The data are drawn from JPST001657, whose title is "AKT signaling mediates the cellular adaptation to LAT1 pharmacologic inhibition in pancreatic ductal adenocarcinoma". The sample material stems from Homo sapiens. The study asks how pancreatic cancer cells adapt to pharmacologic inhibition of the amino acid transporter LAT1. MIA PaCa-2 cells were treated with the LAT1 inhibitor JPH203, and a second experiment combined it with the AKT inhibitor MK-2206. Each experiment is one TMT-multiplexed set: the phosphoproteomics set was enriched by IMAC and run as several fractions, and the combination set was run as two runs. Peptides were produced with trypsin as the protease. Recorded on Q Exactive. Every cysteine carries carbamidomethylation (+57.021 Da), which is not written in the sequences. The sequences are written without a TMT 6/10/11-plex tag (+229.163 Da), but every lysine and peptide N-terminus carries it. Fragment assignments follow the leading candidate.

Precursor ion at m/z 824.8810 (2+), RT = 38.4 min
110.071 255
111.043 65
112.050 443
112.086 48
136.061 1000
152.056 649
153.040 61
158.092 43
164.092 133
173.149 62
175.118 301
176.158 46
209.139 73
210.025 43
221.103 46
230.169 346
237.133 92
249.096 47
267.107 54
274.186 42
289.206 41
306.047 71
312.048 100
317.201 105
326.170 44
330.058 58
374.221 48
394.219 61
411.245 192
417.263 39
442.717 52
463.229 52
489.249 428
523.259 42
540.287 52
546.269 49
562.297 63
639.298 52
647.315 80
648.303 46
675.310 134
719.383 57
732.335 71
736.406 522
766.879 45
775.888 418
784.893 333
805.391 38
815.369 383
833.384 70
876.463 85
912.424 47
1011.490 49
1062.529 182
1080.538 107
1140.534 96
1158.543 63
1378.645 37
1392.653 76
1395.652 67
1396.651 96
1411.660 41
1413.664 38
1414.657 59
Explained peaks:
175.118,y1
274.186,y2
411.245,y3
540.287,y4
736.406,y6
317.201,b1
374.221,b2
489.249,b3
546.269,b4
675.310,b5
732.335,b6
158.092,y1-NH3
394.219,y3-NH3
523.259,y4-NH3
719.383,y6-NH3
876.463,y8-H3PO4
1062.529,y10-H3PO4
815.369,b7-H3PO4
912.424,b8-H3PO4
1011.490,b9-H3PO4
1140.534,b10-H3PO4
639.298,b11-H3PO4++
289.206,a1
647.315,a5
775.888,precursor-H3PO4++
209.139,HV-CO internal
237.133,HV internal
249.096,EH-H2O internal
267.107,EH internal
326.170,PVE internal
463.229,PVEH internal
562.297,PVEHV internal
110.071,H immonium
112.086,R-NH3 immonium
230.169,cleaved tag
Top hit: SGDGEGT[+79.9663]PVEHVR (confidence 99%)
PTMs: phosphorylation on T7 | Mass error: +1.1 ppm | Bond coverage: 11 of 12 | Protein's organism: Homo sapiens | Residues the ladder does not order: P8-V9